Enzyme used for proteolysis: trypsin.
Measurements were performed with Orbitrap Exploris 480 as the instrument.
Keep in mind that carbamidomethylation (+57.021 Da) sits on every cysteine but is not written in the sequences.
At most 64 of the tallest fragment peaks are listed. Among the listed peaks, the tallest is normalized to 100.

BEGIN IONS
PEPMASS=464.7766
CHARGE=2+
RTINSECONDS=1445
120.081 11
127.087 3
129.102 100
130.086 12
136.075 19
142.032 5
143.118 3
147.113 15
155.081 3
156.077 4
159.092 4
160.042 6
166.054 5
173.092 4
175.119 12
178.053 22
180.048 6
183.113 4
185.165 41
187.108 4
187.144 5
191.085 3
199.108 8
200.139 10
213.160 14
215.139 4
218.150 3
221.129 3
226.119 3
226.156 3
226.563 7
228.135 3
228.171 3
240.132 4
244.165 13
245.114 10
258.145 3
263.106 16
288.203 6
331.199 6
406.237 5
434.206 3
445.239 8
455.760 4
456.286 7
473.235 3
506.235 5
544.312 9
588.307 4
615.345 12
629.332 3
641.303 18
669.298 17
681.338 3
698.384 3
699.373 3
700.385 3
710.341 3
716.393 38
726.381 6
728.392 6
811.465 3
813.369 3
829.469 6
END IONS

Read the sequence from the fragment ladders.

The precursor's neutral mass is 927.539 Da, given m/z 464.7766 and charge 2+.

y-ion series, C-terminus onward, starting at 19.018 (water plus a proton):
y1 147.113: +128.095 = K
y2 244.165: +97.052 = P
y3 331.199: +87.034 = S
y4 445.239: +114.040 = N
y5 544.312: +99.073 = V
y6 615.345: +71.033 = A
y7 716.393: +101.048 = T
y8 829.469: +113.076 = L/I
Remaining mass between the last y ion and MH+: 99.08 = V

The peptide VLTAVNSPK is the match, with a theoretical mass of 927.539 Da. Telling L from I takes more than these masses.

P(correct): 0.99
Identified fragments: {"y1+": 147.113, "y2+": 244.165, "y3+": 331.199, "y4+": 445.239, "y5+": 544.312, "y6+": 615.345, "y7+": 716.393, "y8+": 829.469, "b2+": 213.160, "y1-H2O+": 129.102, "y1-NH3+": 130.086, "y2-H2O+": 226.156, "y7-H2O+": 698.384, "y7-NH3+": 699.373, "y8-H2O+": 811.465, "y8-H2O++": 406.237, "a2+": 185.165}